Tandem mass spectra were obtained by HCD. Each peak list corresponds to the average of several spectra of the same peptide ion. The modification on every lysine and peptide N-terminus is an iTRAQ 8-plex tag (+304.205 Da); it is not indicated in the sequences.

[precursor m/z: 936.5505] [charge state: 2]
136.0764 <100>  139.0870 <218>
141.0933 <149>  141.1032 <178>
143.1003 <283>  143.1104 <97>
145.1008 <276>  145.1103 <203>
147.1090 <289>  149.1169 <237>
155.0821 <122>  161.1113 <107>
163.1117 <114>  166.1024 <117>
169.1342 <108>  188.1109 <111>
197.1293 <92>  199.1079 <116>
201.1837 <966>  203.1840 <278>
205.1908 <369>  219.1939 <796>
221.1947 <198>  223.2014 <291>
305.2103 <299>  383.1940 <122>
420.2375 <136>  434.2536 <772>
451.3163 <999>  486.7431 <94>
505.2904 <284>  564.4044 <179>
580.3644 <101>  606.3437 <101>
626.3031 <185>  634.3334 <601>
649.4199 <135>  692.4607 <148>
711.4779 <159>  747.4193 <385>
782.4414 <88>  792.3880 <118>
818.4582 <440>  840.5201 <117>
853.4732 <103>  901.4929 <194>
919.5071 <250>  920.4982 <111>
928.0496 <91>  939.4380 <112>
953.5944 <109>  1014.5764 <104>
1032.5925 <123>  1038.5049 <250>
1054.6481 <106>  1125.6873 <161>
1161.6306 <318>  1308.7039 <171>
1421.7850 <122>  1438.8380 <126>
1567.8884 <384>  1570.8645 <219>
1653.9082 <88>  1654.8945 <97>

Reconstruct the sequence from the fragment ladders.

In neutral form, the 2+ precursor at m/z 936.5505 has a mass of 1871.086 Da.

The y ladder begins at 19.018 (water plus a proton) and is read from the C-terminus:
y1 451.3163: +432.2985 = K(+304.21)
y2 564.4044: +113.0881 = L/I
y3 711.4779: +147.0735 = F
y4 840.5201: +129.0422 = E
y5 953.5944: +113.0743 = L/I
y6 1054.6481: +101.0537 = T
y7 1125.6873: +71.0392 = A
y 1438.8380: +313.1507 = a gap, not read here
Subtract the last y ion from the whole peptide (MH+): 433.26 = E with the terminal +304.21

b series | from N-terminus | start H+ (1.007):
b1 434.2536: +433.2463 = E with the terminal +304.21
b2 505.2904: +71.0368 = A
b3 634.3334: +129.0430 = E
b4 747.4193: +113.0859 = L/I
b5 818.4582: +71.0389 = A
b6 919.5071: +101.0489 = T
b7 1032.5925: +113.0854 = L/I
b8 1161.6306: +129.0381 = E
b9 1308.7039: +147.0733 = F
b10 1421.7850: +113.0811 = L/I
Step from the last b ion to MH+ less water: 432.30 = K(+304.21)

EAELATLEFLK matches; calculated mass 1871.087 Da. The steps do not tell L from I, so the letters chosen there are not shown by the ladders.

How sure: 0.99
Fragment annotation: 305.2103 (cleaved tag), 434.2536 (b1), 451.3163 (y1), 505.2904 (b2), 564.4044 (y2), 606.3437 (a3), 634.3334 (b3), 711.4779 (y3), 747.4193 (b4), 818.4582 (b5), 840.5201 (y4), 901.4929 (b6-H2O), 919.5071 (b6), 920.4982 (b6 iso1), 928.0496 (p-NH3^2), 953.5944 (y5), 1014.5764 (b7-H2O), 1032.5925 (b7), 1054.6481 (y6), 1125.6873 (y7), 1161.6306 (b8), 1308.7039 (b9), 1421.7850 (b10), 1438.8380 (y10)